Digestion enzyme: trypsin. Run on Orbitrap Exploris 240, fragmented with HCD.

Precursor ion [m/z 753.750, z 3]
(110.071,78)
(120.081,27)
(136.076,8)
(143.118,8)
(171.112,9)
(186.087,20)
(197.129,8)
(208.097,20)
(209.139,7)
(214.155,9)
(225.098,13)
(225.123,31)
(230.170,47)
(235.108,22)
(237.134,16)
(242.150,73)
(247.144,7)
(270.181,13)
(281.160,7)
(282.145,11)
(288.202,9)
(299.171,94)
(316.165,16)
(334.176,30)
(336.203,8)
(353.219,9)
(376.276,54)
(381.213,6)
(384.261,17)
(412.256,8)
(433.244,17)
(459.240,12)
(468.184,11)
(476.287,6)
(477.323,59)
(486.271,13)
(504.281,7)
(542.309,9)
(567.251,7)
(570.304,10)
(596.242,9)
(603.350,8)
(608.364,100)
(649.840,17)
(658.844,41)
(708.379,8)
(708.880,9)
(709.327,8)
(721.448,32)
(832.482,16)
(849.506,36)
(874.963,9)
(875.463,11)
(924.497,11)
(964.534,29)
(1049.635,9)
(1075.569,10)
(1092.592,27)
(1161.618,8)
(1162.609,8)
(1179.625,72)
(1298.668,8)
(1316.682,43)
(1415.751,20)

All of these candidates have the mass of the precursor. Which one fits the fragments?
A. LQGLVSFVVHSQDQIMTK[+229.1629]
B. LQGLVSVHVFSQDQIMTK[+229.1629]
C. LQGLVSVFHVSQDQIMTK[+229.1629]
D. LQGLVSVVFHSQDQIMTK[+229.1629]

A, peptide LQGLVSFVVHSQDQIMTK[+229.1629]. b and y ions matched in the spectrum: 17 for A, 13 for B, 15 for C and 15 for D.

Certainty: 99%
Labelled peaks:
m/z 376.276: y1
m/z 477.323: y2
m/z 608.364: y3
m/z 721.448: y4
m/z 849.506: y5
m/z 964.534: y6
m/z 1092.592: y7
m/z 1179.625: y8
m/z 1316.682: y9
m/z 658.844: y9++
m/z 1415.751: y10
m/z 708.379: y10++
m/z 874.963: y13++
m/z 924.497: y14++
m/z 242.150: b2
m/z 299.171: b3
m/z 412.256: b4
m/z 832.482: y5-NH3
m/z 1075.569: y7-NH3
m/z 1161.618: y8-H2O
m/z 1298.668: y9-H2O
m/z 649.840: y9-H2O++
m/z 225.123: b2-NH3
m/z 281.160: b3-H2O
m/z 282.145: b3-NH3
m/z 214.155: a2
m/z 384.261: a4
m/z 143.118: int(GL-CO)
m/z 171.112: int(GL)
m/z 186.087: int(QG)
m/z 209.139: int(VH-CO)
m/z 225.098: int(HS)
m/z 235.108: int(SF)
m/z 237.134: int(VH)
m/z 247.144: int(FV)
m/z 270.181: int(GLV)
m/z 316.165: int(VSF-H2O)
m/z 334.176: int(VSF)
m/z 336.203: int(VVH)
m/z 433.244: int(VSFV)
m/z 468.184: int(HSQD)
m/z 110.071: immonium H
m/z 120.081: immonium F
m/z 230.170: whole tag
m/z 708.880: y10++ iso1
m/z 875.463: y13++ iso1